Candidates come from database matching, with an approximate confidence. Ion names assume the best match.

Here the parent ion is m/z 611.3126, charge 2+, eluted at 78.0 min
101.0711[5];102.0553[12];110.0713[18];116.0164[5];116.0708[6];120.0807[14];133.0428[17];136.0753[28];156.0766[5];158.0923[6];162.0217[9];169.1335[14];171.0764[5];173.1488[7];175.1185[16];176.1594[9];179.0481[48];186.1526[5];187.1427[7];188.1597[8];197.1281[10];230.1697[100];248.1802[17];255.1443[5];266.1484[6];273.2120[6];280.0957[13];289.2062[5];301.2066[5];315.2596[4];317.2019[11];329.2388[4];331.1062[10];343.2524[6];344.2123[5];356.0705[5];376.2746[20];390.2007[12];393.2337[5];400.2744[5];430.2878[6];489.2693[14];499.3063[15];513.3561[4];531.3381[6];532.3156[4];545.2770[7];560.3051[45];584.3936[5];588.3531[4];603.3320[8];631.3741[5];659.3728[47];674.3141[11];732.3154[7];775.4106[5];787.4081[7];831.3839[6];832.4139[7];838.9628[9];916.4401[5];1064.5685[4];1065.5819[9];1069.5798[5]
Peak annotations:
* 133.04 = immonium C(cam)
* 179.05 = y(1)
* 230.17 = cleaved tag
* 280.10 = y(2)
* 390.20 = b(1)
* 489.27 = b(2)
* 532.32 = a(3)
* 560.31 = b(3)
* 631.37 = a(4)
* 659.37 = b(4)
* 832.41 = y(8)
Ranking:
* (tmt)-C(cam)VAVPVSTC(cam): 99%
PTMs: a TMT 6/10/11-plex tag on the N-terminus, carbamidomethylation on C1 and carbamidomethylation on C9
Chemical formula: C48[13C]4H89N12[15N]O16S2
Calculated monoisotopic mass: 1220.6096 Da
Matched intensity: 42%
Protein match: Fc gamma binding protein (FCGBP, A0A3Q2I7S8)
Protein's organism: Equus caballus

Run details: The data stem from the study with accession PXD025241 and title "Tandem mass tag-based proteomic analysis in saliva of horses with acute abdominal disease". Organism: Equus caballus. The study asks how the salivary proteome of horses changes with acute abdominal disease, to find possible biomarkers. Saliva from diseased horses and healthy horses was labelled with TMT 6-plex and run in multiplexed sets, each containing a pooled internal standard. Sample conditions: material: saliva; mixed conditions: acute abdominal disease and healthy horses with pooled internal standard. Digestion was done with trypsin. These spectra were measured on Q Exactive Plus.